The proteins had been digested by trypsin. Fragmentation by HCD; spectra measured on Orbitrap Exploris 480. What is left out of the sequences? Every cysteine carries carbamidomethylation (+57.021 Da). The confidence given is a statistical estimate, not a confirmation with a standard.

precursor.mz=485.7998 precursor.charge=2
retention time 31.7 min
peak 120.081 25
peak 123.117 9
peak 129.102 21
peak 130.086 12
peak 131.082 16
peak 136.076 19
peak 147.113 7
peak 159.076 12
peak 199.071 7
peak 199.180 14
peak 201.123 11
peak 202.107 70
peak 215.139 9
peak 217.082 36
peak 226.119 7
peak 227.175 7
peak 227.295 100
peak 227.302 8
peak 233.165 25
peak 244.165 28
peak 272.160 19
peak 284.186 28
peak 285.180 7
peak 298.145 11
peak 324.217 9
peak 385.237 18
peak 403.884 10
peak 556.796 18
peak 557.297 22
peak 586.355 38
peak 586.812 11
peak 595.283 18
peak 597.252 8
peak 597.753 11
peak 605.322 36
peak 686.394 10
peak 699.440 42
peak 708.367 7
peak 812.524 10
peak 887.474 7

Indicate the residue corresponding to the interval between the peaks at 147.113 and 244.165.
The two peaks differ by 97.052; this matches proline (P), residue mass 97.053.

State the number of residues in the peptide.
9 residues long.

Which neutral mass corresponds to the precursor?
969.585 Da, where the mass equals 2 times (m/z − 1.00728).

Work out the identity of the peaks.
y1 +K 147.11 | y2 +P 244.17 | y5 +TIQ 586.36 | y6 +L 699.44 | y7 +I 812.52 | b2 +SA 159.08 | b3 +I 272.16 | y1-H2O 129.10 | y1-NH3 130.09 | a2 131.08

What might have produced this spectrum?
SAILTIQPK (secure, 99%)

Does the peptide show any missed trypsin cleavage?
None were missed.

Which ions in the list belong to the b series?
b2 and b3.